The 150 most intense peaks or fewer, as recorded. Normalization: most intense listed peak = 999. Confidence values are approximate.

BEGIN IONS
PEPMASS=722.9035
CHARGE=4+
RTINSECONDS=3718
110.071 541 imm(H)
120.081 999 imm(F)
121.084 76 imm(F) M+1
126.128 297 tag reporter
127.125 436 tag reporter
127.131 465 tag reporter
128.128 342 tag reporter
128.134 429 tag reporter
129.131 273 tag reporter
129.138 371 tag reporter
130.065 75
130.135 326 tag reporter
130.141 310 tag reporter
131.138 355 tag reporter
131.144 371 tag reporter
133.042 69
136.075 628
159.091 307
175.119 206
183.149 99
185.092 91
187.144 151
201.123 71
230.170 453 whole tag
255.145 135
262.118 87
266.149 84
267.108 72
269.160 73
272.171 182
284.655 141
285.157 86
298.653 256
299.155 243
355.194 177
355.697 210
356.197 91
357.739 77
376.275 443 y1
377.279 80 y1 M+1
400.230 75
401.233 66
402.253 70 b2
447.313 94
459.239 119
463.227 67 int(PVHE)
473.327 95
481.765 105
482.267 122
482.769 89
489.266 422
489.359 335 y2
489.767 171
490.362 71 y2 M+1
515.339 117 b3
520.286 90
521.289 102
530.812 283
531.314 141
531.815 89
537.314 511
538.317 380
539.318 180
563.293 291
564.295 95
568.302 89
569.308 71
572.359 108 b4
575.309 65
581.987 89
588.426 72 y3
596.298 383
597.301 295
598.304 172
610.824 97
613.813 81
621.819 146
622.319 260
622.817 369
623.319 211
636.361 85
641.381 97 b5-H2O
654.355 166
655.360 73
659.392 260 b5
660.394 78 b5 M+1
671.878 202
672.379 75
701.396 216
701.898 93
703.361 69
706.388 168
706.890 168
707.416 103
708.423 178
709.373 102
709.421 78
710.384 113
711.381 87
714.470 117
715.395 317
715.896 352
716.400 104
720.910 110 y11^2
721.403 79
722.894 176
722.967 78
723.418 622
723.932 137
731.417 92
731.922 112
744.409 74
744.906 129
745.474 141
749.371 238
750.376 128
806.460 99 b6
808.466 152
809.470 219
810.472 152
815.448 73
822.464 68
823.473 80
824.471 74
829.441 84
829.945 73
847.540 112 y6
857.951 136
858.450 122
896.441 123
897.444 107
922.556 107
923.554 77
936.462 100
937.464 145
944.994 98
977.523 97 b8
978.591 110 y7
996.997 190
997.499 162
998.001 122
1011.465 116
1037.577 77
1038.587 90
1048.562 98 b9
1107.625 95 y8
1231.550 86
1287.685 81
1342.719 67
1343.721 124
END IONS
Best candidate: [TMT6plex]-TAIGSFNGALSTVPVHEMGTTVIK[TMT6plex] (99%)
PTMs: a TMT 6/10/11-plex tag on the N-terminus and a TMT 6/10/11-plex tag on K24
Molecular formula: C123[13C]8H216N30[15N]2O38S
Mass error: -1.2 ppm
Intensity explained: 33%
Bond coverage: 14 of 23
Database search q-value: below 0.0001
Precursor neutral mass: 2887.585 Da
Looks chimeric with: [TMT6plex]-GTWEK[TMT6plex]PGGASPMGYDFWYQPR (4+), giving y1 = 175.119; y2 = 272.171; y3 = 400.230; y4 = 563.293; b4 = 703.361; y5 = 749.371; y6 = 896.441; y7 = 1011.465; y9 = 1231.550

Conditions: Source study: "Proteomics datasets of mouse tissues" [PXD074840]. Sample origin: Mus musculus. Sample details: strain: C57BL/6N; sex: male and female mixed in TMT set. The protease here was trypsin. Tandem mass spectra were obtained on Orbitrap Exploris 240 by means of HCD fragmentation.